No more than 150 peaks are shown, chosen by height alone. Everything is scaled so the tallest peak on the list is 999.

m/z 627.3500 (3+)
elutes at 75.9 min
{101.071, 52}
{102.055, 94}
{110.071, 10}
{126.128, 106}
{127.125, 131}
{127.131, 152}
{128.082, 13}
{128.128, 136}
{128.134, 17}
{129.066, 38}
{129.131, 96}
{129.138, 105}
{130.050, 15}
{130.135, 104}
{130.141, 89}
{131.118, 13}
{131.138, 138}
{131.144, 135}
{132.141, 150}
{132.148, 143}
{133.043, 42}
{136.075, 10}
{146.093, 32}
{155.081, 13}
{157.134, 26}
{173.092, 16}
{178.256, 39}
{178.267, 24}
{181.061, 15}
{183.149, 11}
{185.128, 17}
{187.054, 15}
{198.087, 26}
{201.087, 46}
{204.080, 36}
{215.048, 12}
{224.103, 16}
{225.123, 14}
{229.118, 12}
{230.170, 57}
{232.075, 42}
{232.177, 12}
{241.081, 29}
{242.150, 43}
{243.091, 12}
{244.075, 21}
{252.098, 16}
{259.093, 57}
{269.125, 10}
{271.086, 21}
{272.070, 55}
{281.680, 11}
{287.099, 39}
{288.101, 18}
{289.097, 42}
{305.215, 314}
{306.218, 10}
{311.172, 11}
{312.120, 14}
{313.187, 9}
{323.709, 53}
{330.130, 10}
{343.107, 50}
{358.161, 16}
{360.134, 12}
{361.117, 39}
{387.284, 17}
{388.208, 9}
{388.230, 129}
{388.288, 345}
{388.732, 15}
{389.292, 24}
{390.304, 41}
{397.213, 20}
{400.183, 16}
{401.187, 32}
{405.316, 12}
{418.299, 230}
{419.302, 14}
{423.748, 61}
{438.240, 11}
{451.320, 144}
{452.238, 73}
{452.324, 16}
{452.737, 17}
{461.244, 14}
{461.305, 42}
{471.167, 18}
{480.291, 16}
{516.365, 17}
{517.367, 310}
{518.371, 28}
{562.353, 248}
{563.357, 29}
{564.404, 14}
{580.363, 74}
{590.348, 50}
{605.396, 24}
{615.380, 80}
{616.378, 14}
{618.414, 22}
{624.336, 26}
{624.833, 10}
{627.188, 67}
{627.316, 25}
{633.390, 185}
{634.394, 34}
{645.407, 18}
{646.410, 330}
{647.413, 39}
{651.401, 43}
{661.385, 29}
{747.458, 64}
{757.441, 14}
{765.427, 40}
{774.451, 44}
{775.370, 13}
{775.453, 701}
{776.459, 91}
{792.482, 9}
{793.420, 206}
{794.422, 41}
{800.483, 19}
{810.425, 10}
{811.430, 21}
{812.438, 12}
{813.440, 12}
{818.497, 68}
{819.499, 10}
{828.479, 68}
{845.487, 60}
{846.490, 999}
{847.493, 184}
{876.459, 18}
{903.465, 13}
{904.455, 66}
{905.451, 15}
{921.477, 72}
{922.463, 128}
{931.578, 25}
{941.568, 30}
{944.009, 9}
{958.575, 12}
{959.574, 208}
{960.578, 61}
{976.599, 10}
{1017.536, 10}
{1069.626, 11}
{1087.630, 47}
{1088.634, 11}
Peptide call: unidentified
Observed mass: 1879.028 Da

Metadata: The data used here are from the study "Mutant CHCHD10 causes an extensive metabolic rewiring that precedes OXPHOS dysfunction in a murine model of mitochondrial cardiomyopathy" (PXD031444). Taxonomy: Mus musculus. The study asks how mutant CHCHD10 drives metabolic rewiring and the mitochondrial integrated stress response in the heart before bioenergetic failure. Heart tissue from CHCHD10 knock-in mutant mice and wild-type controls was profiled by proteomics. Recorded for this sample: material: heart. The proteins were cleaved with trypsin. MS instrument: Orbitrap Fusion Lumos | fragmentation: HCD.